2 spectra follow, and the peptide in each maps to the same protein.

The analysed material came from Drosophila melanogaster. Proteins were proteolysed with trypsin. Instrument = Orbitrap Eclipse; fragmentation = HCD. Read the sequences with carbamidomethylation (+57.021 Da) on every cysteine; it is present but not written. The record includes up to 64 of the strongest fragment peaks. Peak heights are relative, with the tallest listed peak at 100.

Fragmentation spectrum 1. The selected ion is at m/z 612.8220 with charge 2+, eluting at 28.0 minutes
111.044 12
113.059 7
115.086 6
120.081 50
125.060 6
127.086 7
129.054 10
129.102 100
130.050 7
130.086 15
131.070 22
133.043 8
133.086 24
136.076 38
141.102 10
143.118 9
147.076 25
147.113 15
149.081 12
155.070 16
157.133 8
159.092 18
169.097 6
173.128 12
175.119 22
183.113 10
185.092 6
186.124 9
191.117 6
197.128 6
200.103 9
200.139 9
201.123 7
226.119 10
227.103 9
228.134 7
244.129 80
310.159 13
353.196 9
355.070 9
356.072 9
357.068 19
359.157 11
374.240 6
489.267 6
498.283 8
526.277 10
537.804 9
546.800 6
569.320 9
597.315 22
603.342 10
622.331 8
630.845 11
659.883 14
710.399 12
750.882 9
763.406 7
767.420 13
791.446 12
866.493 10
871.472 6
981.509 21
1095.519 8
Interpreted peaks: y1 +Q (147.076); y2 +P (244.129); y3 +D (359.157); b5 (526.277); b6 +A (597.315); b7 +L (710.399); b8 +G (767.420); b9 +V (866.493); b10 +D (981.509); y1-NH3 (130.050); y2-H2O (226.119); y2-NH3 (227.103); a2 (191.117); a5 (498.283); a6 (569.320); Imm-F (120.081)
Hits:
1) AFIGHALGVDPQ (high)

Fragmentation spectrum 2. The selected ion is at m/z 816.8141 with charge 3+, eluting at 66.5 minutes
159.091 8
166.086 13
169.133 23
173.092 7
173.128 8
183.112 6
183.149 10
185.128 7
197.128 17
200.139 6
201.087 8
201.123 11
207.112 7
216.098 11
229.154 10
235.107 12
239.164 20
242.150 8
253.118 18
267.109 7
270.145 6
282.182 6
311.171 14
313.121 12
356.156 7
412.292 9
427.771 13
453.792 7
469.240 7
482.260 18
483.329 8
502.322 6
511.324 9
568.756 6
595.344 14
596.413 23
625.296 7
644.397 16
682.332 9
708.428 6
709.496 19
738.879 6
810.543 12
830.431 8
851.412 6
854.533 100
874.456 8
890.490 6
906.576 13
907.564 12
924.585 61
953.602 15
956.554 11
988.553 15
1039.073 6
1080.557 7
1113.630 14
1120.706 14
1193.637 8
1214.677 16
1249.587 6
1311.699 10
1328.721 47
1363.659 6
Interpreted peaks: y4 (502.322); y6 +AA (644.397); y8 +PI (854.533); y8^2 (427.771); y9 +V (953.602); y10 +C (1113.630); y11 +T (1214.677); y12 +N (1328.721); b2 +KA (200.139); b4 +LV (412.292); b5 +A (483.329); b6 +I (596.413); b7 +I (709.496); b8 +T (810.543); b9 +N (924.585); b10^2 +P (511.324); b11 +V (1120.706); y12-NH3 (1311.699); b2-NH3 (183.112); b9-H2O (906.576); b9-NH3 (907.564); b9-H2O^2 (453.792); internal PV-CO (169.133); internal AE-CO (173.092); internal AL (185.128); internal PV (197.128); internal AE (201.087); internal TN (216.098); internal PIA (282.182); internal NPV (311.171); internal PIAAE (482.260); internal PIAAEI (595.344)
Hits:
1) KALVAIITNPVNTCVPIAAEILK (high)

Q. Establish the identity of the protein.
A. Malate dehydrogenase, mitochondrial (Mdh2, Q9VEB1).

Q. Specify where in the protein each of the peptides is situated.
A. KALVAIITNPVNTCVPIAAEILK (134-156), AFIGHALGVDPQ (179-190).

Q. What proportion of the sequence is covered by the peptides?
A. Coverage = 35/336 residues = 10%.